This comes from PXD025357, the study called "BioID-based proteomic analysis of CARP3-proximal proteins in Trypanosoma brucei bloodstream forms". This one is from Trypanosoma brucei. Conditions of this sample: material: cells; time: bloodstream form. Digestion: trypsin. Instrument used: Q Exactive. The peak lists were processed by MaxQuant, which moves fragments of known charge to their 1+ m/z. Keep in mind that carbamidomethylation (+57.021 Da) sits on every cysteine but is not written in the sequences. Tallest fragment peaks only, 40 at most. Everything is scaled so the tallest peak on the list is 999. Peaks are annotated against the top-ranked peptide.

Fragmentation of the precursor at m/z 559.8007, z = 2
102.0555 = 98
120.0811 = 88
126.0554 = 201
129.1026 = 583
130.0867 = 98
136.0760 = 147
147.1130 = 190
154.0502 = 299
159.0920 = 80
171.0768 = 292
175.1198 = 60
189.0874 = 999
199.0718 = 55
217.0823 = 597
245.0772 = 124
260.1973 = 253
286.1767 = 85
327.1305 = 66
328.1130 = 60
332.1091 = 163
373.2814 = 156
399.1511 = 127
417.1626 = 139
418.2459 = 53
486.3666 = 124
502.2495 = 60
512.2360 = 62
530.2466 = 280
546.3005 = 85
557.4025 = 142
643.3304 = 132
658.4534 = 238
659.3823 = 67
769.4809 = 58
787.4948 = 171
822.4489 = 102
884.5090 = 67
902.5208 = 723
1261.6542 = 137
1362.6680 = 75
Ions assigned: 102.0555 [imm. E], 129.1026 [y1-H2O], 130.0867 [y1-NH3], 147.1130 [y1], 189.0874 [a2], 199.0718 [b2-H2O], 217.0823 [b2], 245.0772 [internal ED], 260.1973 [y2], 286.1767 [internal TAL], 332.1091 [b3], 373.2814 [y3], 417.1626 [internal DETA], 486.3666 [y4], 557.4025 [y5], 658.4534 [y6], 769.4809 [y7-H2O], 787.4948 [y7], 884.5090 [y8-H2O], 902.5208 [y8]
What it could be: {"SEDETALILK": "99%"}
PTMs: none
Formula: C48H83N11O19
Theoretical neutral mass: 1117.5867 Da
Intensity explained: 67%
Bonds covered: 8 of 9
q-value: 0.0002
Protein: Protein kinase A regulatory subunit (Tb11.02.2210, Q385V6)
Location: 227-236
Species: Trypanosoma brucei
Observed mass: 1117.587 Da